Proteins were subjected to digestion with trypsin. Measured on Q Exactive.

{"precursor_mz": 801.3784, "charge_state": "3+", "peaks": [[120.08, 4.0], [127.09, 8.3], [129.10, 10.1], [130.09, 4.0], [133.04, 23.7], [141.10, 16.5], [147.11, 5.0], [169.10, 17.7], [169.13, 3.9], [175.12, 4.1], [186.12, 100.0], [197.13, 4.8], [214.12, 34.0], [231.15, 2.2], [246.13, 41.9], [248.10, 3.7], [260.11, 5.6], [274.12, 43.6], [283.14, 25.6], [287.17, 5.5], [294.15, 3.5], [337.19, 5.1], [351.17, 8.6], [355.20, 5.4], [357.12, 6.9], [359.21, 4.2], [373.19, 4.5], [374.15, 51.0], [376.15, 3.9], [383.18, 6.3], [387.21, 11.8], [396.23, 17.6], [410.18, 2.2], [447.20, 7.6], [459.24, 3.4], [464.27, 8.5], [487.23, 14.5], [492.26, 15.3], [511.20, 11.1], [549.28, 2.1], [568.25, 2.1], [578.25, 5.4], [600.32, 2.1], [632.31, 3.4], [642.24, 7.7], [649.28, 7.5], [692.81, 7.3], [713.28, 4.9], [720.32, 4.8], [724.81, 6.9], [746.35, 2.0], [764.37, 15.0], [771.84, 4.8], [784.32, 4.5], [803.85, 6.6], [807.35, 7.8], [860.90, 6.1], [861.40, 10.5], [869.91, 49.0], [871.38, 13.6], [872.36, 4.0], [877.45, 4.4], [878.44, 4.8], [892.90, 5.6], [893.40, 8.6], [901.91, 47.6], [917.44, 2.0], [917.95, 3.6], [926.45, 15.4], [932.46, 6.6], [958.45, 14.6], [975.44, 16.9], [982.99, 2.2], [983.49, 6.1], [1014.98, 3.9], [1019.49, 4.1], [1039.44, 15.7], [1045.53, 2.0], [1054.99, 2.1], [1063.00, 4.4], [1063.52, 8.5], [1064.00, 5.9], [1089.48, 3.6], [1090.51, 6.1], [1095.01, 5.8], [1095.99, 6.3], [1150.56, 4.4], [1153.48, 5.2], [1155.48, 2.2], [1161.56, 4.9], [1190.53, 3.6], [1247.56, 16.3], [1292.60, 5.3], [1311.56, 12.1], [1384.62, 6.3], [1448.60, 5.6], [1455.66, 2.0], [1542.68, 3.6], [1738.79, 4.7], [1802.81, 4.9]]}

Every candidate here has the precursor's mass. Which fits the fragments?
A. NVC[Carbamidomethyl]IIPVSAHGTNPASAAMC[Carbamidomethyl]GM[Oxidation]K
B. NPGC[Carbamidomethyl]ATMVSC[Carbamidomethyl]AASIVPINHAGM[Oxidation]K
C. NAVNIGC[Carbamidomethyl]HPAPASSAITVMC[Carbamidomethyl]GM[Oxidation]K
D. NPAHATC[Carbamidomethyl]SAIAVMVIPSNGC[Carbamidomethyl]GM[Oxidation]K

Select A (NVC[Carbamidomethyl]IIPVSAHGTNPASAAMC[Carbamidomethyl]GM[Oxidation]K). Matched b and y ions: 23 for A, 5 for B, 6 for C and 8 for D.

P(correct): 99%
Fragment ions: 186.12 a2, 374.15 b3, 869.91 y18-CH4SO(2+), 901.91 y18(2+), 274.12 internal AAM, 214.12 b2, 283.14 internal NPA, 133.04 immonium C(cam), 975.44 y10-CH4SO, 1247.56 y13-CH4SO, 1039.44 y10, 926.45 y19-CH4SO(2+), 492.26 internal PVSAH, 958.45 y19(2+), 487.23 b4, 1311.56 y13, 387.21 internal C[Carbamidomethyl]II, 511.20 y4, 129.10 y1-H2O, 351.17 y3, 893.40 y18-NH3(2+), 807.35 y8-CH4SO, 642.24 y5, 447.20 y4-CH4SO, 649.28 y6-CH4SO, 692.81 y14-CH4SO(2+), 357.12 b3-NH3, 724.81 y14(2+), 803.85 y16(2+), 1384.62 y14-CH4SO, 1095.01 y21(2+), 1448.60 y14, 892.90 y18-H2O(2+), 287.17 y3-CH4SO, 578.25 y5-CH4SO, 1153.48 y11, 147.11 y1, 1802.81 y18, 713.28 y6, 720.32 y7-CH4SO, 771.84 y16-CH4SO(2+), 373.19 internal VC[Carbamidomethyl]I, 784.32 y7, 1063.00 y21-CH4SO(2+), 130.09 y1-NH3, 1014.98 y20(2+), 1542.68 y16-CH4SO, 1190.53 y12-CH4SO, 1089.48 y11-CH4SO, 294.15 y2, 459.24 a4, 982.99 y20-CH4SO(2+), 410.18 internal HGTN, 549.28 internal PVSAHG, 600.32 b5, 1054.99 b21(2+), 568.25 y11-H2O(2+), 1455.66 y15-CH4SO